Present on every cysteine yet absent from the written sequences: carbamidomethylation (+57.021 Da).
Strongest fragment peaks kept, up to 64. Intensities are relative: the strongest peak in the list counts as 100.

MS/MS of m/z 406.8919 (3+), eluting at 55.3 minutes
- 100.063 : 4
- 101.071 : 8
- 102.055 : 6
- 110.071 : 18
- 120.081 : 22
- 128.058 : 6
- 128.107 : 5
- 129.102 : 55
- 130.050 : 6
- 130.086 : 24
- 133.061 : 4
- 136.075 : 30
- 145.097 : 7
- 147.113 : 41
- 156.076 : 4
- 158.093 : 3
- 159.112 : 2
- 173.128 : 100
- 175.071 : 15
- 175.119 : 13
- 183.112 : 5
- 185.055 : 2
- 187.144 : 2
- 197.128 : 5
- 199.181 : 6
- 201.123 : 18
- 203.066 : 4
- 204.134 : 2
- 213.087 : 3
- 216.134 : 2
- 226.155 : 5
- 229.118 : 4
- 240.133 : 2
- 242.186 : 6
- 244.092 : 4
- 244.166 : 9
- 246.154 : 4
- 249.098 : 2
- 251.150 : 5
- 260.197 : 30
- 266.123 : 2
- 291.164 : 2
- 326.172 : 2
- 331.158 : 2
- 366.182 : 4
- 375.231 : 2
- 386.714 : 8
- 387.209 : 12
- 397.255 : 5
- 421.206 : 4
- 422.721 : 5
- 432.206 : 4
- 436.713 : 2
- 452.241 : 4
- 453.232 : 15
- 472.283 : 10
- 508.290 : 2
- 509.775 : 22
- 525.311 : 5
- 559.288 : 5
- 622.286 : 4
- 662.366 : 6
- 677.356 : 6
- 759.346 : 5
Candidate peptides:
  SLLDQHQHLK: 99%
Modifications: none
Calculated monoisotopic mass: 1217.6517 Da
Intensity explained: 62%
From protein: Probable ATP-dependent RNA helicase DDX41 (DDX41, Q9UJV9)
Organism: Homo sapiens
Neutral mass: 1217.654 Da
Stretches of unproven order: S1-L2, D4-Q5
Peak labels: {"101.071": "imm. Q", "110.071": "imm. H", "129.102": "y1-H2O", "130.086": "y1-NH3", "147.113": "y1", "173.128": "a2", "183.112": "b2-H2O", "201.123": "b2", "229.118": "int. LD", "242.186": "y2-H2O", "244.092": "int. DQ", "251.150": "int. HL", "260.197": "y2", "266.123": "int. QH", "387.209": "y6-NH3^2+", "397.255": "y3", "453.232": "y7^2+", "508.290": "y4-NH3", "509.775": "y8^2+", "525.311": "y4", "662.366": "y5"}

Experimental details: The specimen is from Homo sapiens. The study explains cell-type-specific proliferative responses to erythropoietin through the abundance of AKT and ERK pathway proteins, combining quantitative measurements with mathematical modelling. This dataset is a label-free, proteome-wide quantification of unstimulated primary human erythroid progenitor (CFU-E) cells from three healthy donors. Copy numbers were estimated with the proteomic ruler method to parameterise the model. Conditions of this sample: strain: primary erythroid progenitor (CFU-E) cells; material: whole cell lysate; clinical group: healthy donor; treatment: unstimulated, growth factor deprived; method: label-free LC-MS/MS, Q Exactive. These are HCD spectra.